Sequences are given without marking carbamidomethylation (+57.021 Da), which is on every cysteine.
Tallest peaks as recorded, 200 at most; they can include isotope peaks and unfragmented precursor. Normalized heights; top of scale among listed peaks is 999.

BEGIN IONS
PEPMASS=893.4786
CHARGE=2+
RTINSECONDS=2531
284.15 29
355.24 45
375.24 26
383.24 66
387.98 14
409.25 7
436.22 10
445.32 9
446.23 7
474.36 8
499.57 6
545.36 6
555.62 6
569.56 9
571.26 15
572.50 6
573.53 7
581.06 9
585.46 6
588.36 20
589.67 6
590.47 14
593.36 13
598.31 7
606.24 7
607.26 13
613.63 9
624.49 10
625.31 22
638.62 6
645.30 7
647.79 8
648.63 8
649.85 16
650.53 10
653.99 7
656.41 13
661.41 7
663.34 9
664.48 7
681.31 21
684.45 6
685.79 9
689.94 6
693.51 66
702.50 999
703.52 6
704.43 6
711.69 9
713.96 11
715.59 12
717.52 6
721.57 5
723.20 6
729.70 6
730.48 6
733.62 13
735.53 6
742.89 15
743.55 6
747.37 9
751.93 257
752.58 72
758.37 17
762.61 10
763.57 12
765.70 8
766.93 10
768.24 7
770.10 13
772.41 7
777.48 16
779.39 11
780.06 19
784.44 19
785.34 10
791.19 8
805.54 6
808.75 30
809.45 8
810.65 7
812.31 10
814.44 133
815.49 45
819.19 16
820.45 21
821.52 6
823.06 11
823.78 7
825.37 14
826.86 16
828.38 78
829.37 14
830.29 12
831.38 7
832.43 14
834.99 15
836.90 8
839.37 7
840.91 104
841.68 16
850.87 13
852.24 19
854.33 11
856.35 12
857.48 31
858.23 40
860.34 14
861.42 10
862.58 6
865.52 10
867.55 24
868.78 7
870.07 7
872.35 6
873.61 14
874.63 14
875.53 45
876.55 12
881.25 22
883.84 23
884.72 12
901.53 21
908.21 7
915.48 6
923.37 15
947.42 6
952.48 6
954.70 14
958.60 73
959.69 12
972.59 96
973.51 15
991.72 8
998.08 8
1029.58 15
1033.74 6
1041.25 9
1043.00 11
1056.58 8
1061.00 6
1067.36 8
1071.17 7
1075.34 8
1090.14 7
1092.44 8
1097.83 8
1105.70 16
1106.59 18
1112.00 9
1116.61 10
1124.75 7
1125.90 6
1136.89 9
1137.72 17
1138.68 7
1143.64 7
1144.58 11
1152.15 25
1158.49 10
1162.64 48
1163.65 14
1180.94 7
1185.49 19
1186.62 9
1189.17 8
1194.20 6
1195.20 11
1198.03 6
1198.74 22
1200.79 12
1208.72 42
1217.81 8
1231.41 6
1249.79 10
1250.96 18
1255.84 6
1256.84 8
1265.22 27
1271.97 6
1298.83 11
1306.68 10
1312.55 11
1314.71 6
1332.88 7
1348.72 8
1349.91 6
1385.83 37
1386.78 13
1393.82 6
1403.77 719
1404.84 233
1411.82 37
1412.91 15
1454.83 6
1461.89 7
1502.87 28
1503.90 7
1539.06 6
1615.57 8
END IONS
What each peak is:
284.15 b3
355.24 a4
375.24 y3
383.24 b4
625.31 y12^2
681.31 b8
693.51 y14-H2O^2
702.50 y14^2
751.93 y15^2
808.75 y16^2
814.44 y7
815.49 y7 iso1
828.38 b9
829.37 b9 iso1
840.91 b17^2
857.48 a10
867.55 b10-H2O
901.53 y8
958.60 y9
959.69 y9 iso1
972.59 b11
973.51 b11 iso1
1162.64 y11
1163.65 y11 iso1
1198.74 b13
1385.83 y14-H2O
1386.78 y14-H2O iso1
1403.77 y14
1404.84 y14 iso1
1411.82 b15
1412.91 b15 iso1
1502.87 y15
1503.90 y15 iso1
Peptide: VAIVPGSGFGSPENVRLS
Estimated probability: 0.99
Alternative assignments: none in contention
Error: +0.3 ppm | Bond coverage: 12 of 17 | Precursor neutral mass: 1784.943 Da | Peptide ends: one end was not made by the enzyme | Residues the ladder does not order: V1-A2, P5-G6, P12-E13, N14-V15, R16-L17

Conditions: The material is from Bacillus subtilis subsp. subtilis str. 168. Sample conditions: strain: 168 trp+; material: cells (intracellular proteins); extract: Lys-C digest; method: LTQ Orbitrap Elite, CID. The data were collected using CID fragmentation. Fragment m/z values are accurate only to about 0.5.